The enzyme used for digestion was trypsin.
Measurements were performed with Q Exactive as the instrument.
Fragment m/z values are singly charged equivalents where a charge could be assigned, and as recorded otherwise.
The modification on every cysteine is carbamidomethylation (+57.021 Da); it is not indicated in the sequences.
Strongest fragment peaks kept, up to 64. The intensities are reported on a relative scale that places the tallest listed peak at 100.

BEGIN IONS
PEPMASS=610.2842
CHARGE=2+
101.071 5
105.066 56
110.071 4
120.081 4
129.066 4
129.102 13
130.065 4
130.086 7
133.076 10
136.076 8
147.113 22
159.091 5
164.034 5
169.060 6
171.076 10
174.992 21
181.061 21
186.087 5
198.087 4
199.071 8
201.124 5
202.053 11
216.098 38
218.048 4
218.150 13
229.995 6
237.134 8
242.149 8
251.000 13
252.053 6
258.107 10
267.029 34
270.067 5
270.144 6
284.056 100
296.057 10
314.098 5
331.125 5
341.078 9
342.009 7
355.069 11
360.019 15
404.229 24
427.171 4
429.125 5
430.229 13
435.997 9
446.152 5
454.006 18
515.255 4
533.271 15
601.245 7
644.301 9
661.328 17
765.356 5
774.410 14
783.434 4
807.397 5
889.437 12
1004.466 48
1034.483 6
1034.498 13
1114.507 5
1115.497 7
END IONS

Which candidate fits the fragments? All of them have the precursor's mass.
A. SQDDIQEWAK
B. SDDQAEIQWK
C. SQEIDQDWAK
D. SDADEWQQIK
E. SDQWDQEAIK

Candidate A, SQDDIQEWAK. Ion matches (b and y): 11 for A, 3 for B, 5 for C, 1 for D and 3 for E.

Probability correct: 0.99
Annotation:
101.071 immonium Q
129.102 y1-H2O+
130.086 y1-NH3+
147.113 y1+
159.091 immonium W
198.087 b2-H2O+
199.071 b2-NH3+
201.124 y2-NH3+
216.098 b2+
218.150 y2+
314.098 b3-NH3+
331.125 b3+
404.229 y3+
429.125 b4-NH3+
446.152 b4+
515.255 y4-H2O+
533.271 y4+
644.301 y5-NH3+
661.328 y5+
774.410 y6+
889.437 y7+
1004.466 y8+
1114.507 y9-H2O+
1115.497 y9-NH3+